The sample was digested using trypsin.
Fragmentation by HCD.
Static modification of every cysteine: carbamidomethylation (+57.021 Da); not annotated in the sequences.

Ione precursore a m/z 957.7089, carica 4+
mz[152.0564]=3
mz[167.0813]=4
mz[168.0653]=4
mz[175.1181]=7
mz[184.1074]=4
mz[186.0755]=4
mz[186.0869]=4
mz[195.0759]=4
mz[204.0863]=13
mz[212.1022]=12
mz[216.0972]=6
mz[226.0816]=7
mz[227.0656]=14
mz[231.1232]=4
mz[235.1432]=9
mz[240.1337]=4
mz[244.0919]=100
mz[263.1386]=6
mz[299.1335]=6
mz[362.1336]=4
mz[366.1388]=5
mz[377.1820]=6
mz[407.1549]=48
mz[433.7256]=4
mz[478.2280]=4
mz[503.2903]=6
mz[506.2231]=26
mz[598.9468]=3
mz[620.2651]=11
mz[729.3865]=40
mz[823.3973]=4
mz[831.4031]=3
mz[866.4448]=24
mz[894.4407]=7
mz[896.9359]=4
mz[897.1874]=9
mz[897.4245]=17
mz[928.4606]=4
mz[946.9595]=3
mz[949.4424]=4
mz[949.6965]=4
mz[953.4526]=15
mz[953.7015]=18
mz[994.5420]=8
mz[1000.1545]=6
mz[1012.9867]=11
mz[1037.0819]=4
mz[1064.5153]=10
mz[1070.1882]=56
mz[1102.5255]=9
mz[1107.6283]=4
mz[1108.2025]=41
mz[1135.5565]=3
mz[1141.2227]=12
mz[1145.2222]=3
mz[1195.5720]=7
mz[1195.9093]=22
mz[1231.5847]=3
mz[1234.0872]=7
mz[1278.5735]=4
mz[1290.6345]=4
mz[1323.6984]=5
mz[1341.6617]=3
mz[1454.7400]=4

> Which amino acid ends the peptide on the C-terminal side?
Arginine, i.e. R.

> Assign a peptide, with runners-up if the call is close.
DQYVNPNSQTTLGQEKPSEQEMSEIKHPETINR
Est. probability: 0.99

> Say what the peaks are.
mz,ion
175.1181,y1
184.1074,NP-28 internal
186.0869,GQ internal
212.1022,NP internal
216.0972,a2
226.0816,b2-18
227.0656,b2-17
235.1432,YV-28 internal
244.0919,b2
263.1386,YV internal
299.1335,PNS internal
377.1820,YVN internal
407.1549,b3
433.7256,y7(2+)
478.2280,a4
503.2903,y4
506.2231,b4
620.2651,b5
729.3865,y6
866.4448,y7
894.4407,y23(3+)
896.9359,y31(4+)
897.1874,y31(4+)+i
953.4526,parent-17(4+)
953.7015,parent-17(4+)+i
994.5420,y8
1012.9867,y17(2+)
1070.1882,y28(3+)
1107.6283,y9
1108.2025,y29(3+)
1141.2227,y30(3+)
1195.5720,y31(3+)
1195.9093,y31(3+)+i
1234.0872,y21(2+)
1290.6345,y22(2+)
1323.6984,y11
1454.7400,y12